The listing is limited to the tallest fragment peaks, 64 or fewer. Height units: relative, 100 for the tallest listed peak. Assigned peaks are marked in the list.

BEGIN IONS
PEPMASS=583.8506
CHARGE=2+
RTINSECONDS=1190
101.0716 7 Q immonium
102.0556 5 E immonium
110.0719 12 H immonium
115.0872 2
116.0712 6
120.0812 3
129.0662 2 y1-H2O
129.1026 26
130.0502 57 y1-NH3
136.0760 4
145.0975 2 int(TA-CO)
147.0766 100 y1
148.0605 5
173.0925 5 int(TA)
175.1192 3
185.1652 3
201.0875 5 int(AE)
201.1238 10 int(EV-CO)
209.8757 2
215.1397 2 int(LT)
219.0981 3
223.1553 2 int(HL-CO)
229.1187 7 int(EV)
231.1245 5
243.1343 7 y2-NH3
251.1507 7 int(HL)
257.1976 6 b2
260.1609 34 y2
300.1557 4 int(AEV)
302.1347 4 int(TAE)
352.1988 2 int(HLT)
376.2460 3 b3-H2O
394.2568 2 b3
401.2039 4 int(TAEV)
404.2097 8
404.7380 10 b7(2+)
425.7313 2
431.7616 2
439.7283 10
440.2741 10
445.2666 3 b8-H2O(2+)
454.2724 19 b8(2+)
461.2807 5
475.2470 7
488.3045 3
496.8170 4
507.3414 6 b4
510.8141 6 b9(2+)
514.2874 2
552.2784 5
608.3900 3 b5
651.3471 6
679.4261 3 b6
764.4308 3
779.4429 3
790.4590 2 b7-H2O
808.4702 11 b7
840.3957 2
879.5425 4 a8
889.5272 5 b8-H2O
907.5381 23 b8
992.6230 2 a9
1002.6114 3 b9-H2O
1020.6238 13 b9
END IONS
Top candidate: KKHLTAEVLQ
Confidence: 99%
PTMs: none
Monoisotopic mass: 1165.6819 Da
Precursor mass error: +4.1 ppm
Intensity explained: 75%
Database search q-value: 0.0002
Neutral mass: 1165.687 Da

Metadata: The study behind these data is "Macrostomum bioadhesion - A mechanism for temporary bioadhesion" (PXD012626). Sample organism: Macrostomum lignano. Sample conditions: strain: DV1; material: tail tissue; extract: deglycosylated. The digesting enzyme was Lys-N. Spectra were recorded on Q Exactive using HCD fragmentation.